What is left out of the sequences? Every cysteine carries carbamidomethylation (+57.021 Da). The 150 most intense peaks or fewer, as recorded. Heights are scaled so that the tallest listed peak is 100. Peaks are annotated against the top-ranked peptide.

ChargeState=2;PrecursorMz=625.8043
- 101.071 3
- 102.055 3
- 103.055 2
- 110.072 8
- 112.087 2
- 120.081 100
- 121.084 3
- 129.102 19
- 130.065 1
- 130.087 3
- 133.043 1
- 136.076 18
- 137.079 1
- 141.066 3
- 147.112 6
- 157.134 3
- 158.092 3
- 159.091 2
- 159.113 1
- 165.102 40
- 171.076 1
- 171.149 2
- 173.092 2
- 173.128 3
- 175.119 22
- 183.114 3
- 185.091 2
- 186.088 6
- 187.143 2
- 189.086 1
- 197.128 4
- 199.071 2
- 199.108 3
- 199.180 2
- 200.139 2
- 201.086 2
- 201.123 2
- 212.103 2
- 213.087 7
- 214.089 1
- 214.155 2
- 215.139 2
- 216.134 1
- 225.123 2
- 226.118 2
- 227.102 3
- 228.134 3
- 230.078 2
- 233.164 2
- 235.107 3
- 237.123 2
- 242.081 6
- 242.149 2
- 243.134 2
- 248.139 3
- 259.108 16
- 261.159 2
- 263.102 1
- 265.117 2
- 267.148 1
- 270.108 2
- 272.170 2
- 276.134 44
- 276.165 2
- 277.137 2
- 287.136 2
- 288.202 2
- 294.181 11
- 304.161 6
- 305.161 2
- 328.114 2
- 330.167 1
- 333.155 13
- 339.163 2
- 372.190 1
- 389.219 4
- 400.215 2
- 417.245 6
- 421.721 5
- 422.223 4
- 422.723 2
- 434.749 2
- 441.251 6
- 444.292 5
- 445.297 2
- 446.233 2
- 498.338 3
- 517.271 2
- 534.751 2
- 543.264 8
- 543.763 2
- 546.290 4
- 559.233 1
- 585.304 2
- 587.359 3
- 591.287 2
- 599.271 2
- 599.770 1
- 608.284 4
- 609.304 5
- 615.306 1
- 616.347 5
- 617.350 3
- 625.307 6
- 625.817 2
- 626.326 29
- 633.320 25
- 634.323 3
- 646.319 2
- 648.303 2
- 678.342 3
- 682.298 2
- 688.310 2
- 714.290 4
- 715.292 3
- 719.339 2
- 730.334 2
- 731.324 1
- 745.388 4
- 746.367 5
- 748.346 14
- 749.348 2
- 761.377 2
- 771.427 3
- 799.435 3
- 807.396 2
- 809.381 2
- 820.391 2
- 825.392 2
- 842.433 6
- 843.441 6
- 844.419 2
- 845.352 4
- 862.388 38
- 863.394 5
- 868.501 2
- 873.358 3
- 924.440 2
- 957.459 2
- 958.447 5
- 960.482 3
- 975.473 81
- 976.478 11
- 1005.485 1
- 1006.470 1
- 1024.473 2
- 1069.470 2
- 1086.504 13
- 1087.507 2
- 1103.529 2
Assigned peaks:
- y1, 175.12
- y2, 304.16
- y3, 417.25
- y6, 748.35
- y8, 975.47
- b2, 276.13
- b6, 719.34
- y1-NH3, 158.09
- y2-NH3, 287.14
- y3-NH3, 400.22
- y6-H2O, 730.33
- y6-NH3, 731.32
- y8-H2O, 957.46
- y8-NH3, 958.45
- b2-NH3, 259.11
- Q immonium, 101.07
- E immonium, 102.06
- R-NH3 immonium, 112.09
- b2 iso1, 277.14
- y6 iso1, 749.35
- y8 iso1, 976.48
Top candidate: KM(+15.99)VQESDLER
Confidence in the match: 98%
Elemental formula: C50H87N15O20S
Calculated mass: 1249.5973 Da
Matched intensity: 27%
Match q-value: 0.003
From protein: Alpha-1,3/1,6-mannosyltransferase ALG2 (Alg2, Q9DBE8)
Protein positions: 286-295
Taxon: Mus musculus
Measured neutral mass: 1249.594 Da
Stretches of unproven order: K1-M2, V3-Q4, E5-S6

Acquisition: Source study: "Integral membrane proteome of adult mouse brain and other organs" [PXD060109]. The material is from Mus musculus. Recorded for this sample: genotype: wild type; material: kidney; extract: integral membrane fraction (carbonate-extracted); time: adult. Peptides were generated by digestion with trypsin.